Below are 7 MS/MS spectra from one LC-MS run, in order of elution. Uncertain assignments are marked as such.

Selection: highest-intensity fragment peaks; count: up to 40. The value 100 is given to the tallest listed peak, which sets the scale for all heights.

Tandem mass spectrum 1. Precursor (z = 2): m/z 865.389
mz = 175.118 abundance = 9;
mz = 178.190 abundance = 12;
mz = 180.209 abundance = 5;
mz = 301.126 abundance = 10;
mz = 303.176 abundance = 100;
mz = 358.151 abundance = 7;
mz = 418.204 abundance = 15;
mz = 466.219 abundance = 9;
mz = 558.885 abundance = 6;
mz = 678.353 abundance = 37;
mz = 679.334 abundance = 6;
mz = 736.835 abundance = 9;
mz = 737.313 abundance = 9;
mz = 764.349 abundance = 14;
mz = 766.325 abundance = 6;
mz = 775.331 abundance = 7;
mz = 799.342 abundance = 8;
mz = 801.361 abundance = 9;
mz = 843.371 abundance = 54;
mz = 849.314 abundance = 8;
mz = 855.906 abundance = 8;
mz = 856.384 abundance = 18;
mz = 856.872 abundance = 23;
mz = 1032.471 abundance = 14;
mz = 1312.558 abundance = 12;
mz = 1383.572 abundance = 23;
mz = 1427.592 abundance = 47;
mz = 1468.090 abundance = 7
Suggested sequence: TPNEEIDRQNDDQR
P(correct): 90%
Cleavages seen: 6 of 13 | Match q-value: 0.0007
Interpreted peaks: y2 = 303.176; b12 = 1427.592; precursor-NH3²⁺ = 856.872; precursor-H2O²⁺ = 856.384; y3 = 418.204; b11 = 1312.558; y1 = 175.118; y7²⁺ = 466.219; b7 = 799.342; y6 = 775.331; y12²⁺ = 766.325

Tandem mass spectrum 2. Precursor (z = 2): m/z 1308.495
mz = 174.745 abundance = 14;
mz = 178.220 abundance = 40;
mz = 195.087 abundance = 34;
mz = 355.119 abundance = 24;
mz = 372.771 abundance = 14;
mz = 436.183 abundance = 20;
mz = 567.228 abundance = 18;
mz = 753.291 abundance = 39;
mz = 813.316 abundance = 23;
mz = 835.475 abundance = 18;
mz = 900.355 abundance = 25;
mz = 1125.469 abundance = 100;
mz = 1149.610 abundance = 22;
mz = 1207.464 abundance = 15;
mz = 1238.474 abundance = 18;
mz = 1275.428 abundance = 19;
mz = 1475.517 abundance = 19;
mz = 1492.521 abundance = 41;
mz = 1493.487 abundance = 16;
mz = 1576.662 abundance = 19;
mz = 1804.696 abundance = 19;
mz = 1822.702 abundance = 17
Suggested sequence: GHC(+57.02)LC(+57.02)GQC(+57.02)QC(+57.02)TEPGAFGEMC(+57.02)EK
P(correct): 90%
Cleavages seen: 8 of 21 | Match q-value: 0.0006
Interpreted peaks: y10 = 1125.469; y6 = 753.291; b2 = 195.087; y7 = 900.355; b3 = 355.119; b7 = 813.316; y3 = 436.183; y4 = 567.228

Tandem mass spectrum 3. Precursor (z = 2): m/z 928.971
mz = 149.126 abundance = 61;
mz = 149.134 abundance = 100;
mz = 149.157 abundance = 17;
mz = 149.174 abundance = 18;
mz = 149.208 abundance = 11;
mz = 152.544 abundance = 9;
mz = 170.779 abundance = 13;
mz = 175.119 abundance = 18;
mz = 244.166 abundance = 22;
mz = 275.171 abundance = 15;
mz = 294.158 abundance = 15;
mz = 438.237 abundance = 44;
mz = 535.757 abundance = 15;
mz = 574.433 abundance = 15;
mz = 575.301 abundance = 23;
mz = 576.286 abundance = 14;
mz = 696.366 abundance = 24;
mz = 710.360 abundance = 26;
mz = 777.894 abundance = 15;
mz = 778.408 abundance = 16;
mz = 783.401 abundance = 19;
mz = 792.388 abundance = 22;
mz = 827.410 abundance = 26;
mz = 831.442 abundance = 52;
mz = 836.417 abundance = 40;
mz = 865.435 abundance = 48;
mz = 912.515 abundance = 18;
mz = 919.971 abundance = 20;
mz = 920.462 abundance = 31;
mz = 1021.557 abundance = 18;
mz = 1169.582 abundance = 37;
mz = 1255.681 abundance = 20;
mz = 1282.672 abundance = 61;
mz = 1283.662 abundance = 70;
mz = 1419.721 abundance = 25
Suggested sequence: HLRDQADFSVLHYAGK
P(correct): 90%
Cleavages seen: 7 of 15 | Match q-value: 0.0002
Interpreted peaks: b11 = 1282.672; y4 = 438.237; b7 = 836.417; b10 = 1169.582; precursor-NH3²⁺ = 920.462; b12²⁺ = 710.360; b14²⁺ = 827.410; b12 = 1419.721; y5 = 575.301; precursor-H2O²⁺ = 919.971; y9 = 1021.557; y3 = 275.171; b9²⁺ = 535.757; b10-H2O²⁺ = 576.286

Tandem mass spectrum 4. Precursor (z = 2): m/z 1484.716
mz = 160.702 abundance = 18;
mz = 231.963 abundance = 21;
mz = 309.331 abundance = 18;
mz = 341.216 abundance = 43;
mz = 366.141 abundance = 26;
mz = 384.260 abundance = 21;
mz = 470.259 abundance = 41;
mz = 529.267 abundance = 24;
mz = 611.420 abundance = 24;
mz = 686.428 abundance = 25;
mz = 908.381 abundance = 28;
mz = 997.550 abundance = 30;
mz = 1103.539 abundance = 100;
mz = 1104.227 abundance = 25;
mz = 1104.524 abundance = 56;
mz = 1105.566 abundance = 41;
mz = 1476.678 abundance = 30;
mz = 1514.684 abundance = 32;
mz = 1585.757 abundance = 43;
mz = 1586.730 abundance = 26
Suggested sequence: NLLEVSEVEQELAC(+57.02)QNDHSSALQNIK
P(correct): 60%
Interpreted peaks: b3 = 341.216; y14 = 1585.757; b4 = 470.259; y13 = 1514.684; y9 = 997.550; y6 = 686.428

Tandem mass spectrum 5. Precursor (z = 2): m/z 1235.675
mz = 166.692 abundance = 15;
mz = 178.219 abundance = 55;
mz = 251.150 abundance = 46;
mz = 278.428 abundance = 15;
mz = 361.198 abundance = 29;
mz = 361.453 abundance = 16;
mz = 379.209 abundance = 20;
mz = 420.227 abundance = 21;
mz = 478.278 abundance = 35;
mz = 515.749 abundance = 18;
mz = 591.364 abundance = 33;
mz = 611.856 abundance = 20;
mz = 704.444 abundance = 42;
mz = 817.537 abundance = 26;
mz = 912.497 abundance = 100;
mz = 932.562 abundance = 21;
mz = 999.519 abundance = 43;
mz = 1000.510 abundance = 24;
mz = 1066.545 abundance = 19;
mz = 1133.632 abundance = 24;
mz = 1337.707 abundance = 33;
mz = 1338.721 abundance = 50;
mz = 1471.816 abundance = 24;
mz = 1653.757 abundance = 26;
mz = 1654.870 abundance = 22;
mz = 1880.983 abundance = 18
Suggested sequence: HLQVILLDSNPLQSPPAQVC(+57.02)LK
P(correct): 99%
Cleavages seen: 11 of 21 | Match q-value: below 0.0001
Interpreted peaks: y8 = 912.497; y12 13C = 1338.721; b2 = 251.150; y9 = 999.519; b6 = 704.444; b4 = 478.278; b5 = 591.364; y12 = 1337.707; b3-H2O = 361.198; b7 = 817.537; b10 = 1133.632; b13 = 1471.816; y3 = 420.227; b8 = 932.562; b3 = 379.209

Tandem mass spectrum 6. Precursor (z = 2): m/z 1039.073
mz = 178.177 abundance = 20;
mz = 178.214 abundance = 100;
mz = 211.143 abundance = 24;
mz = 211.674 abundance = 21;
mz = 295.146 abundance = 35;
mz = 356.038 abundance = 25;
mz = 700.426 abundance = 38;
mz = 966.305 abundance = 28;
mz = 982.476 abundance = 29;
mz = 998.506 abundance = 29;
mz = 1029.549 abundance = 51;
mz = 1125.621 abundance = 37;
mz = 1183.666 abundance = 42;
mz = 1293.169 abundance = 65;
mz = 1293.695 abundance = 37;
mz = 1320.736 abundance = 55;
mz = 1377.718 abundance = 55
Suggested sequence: LSWASLVHGGGALQPIETLK
P(correct): 60%
Interpreted peaks: b14 = 1377.718; y13 = 1320.736; y12 = 1183.666; y6 = 700.426

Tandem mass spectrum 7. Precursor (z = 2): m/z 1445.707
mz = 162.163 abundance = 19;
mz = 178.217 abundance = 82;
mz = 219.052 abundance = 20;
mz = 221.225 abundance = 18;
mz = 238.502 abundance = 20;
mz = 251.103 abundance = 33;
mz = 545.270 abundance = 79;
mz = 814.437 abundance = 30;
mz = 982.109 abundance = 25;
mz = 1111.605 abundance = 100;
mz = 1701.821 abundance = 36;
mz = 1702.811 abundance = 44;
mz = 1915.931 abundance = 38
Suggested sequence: SYVSEPELATLSGDMAQPSLGLVGPESR
P(correct): 60%
Interpreted peaks: y11 = 1111.605; y5 = 545.270; b2 = 251.103; y8 = 814.437

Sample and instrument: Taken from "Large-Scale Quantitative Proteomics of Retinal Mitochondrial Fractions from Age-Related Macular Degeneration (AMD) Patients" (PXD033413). Material from Homo sapiens was analysed. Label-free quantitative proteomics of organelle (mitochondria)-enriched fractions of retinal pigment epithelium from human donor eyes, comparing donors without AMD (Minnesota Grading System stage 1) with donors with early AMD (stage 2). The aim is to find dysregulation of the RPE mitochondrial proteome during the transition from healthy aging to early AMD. The sample: material: retinal pigment epithelium, organelle-enriched fraction; clinical group: no AMD (Minnesota Grading System stage 1). Peptides were generated by digestion with trypsin. MS used: Orbitrap Fusion Lumos.